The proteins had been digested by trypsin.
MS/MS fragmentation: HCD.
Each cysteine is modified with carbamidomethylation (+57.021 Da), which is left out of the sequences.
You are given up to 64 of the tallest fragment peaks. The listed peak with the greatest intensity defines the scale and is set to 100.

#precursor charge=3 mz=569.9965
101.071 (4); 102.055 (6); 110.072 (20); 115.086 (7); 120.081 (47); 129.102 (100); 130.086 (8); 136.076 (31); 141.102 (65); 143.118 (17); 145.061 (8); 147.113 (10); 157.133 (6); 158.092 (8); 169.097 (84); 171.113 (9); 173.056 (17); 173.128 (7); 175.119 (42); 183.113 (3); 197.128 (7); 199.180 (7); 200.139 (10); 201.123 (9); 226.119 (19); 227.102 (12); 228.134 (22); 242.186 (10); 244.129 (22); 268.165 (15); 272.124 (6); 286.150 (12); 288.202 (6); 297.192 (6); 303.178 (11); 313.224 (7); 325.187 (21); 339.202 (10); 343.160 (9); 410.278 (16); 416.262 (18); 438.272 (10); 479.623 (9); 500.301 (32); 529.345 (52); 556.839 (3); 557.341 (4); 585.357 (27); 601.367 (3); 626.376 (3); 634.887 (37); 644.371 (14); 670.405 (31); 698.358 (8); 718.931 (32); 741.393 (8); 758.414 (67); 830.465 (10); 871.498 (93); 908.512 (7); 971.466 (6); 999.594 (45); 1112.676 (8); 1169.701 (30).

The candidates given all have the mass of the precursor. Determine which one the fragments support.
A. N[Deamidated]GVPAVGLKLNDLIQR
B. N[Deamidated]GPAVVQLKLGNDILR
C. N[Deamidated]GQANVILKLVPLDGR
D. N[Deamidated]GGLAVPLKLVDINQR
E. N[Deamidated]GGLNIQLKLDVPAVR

N[Deamidated]GVPAVGLKLNDLIQR, choice A.

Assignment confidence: firm
Interpreted peaks: 175.119 [y1] | 303.178 [y2] | 416.262 [y3] | 529.345 [y4] | 644.371 [y5] | 758.414 [y6] | 871.498 [y7] | 999.594 [y8] | 500.301 [y8++] | 1112.676 [y9] | 556.839 [y9++] | 1169.701 [y10] | 585.357 [y10++] | 634.887 [y11++] | 670.405 [y12++] | 718.931 [y13++] | 479.623 [y13+++] | 173.056 [b2] | 272.124 [b3] | 158.092 [y1-NH3] | 286.150 [y2-NH3] | 741.393 [y6-NH3] | 626.376 [y11-NH3++] | 145.061 [a2] | 244.129 [a3] | 141.102 [int(PA-CO)] | 143.118 [int(AV-CO)] | 169.097 [int(PA)] | 171.113 [int(AV)] | 197.128 [int(VP)] | 200.139 [int(LN-CO)] | 228.134 [int(LN)] | 242.186 [int(LK)] | 268.165 [int(VPA)] | 325.187 [int(GVPA)] | 343.160 [int(LND)] | 438.272 [int(PAVGL)] | 101.071 [imm(Q)] | 557.341 [y9++ M+1]